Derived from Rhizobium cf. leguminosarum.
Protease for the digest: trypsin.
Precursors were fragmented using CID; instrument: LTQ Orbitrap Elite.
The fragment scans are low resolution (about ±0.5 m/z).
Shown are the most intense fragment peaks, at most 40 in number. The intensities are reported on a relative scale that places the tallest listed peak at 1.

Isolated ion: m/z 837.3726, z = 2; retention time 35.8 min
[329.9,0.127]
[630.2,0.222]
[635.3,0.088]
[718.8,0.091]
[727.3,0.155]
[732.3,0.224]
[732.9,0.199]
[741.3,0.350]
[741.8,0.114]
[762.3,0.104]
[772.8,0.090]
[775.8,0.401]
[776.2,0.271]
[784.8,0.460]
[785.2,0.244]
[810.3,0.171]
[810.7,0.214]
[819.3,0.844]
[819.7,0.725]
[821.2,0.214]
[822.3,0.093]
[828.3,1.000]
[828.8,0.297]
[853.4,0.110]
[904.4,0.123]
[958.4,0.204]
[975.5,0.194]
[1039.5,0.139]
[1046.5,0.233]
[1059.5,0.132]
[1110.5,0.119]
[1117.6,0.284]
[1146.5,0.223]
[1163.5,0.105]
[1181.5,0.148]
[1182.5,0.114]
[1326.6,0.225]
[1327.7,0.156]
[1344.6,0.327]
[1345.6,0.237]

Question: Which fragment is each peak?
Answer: 329.9 [y3], 635.3 [y6], 821.2 [y8], 958.4 [y9], 1059.5 [y10], 1146.5 [y11], 772.8 [y15^2], 853.4 [b8], 1039.5 [b10], 1110.5 [b11], 1181.5 [b12], 1344.6 [b13], 741.3 [b14^2], 784.8 [b15^2], 1163.5 [b12-18], 1326.6 [b13-18], 828.3 [p-18^2], 822.3 [y8+i], 1182.5 [b12+i], 1327.7 [b13-18+i], 1345.6 [b13+i]

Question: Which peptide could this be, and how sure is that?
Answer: EGLDLSTHGEAAYHSS (99%)

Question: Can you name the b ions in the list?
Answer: b8, b10, b11, b12, b13, b14 and b15.

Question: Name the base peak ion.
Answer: At m/z 828.3: p-18^2, corresponding to the whole peptide after loss of water.

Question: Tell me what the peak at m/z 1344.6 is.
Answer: The signal at m/z 1344.6 corresponds to b13, namely the first 13 residues (EGLDLSTHGEAAY), charge 1+.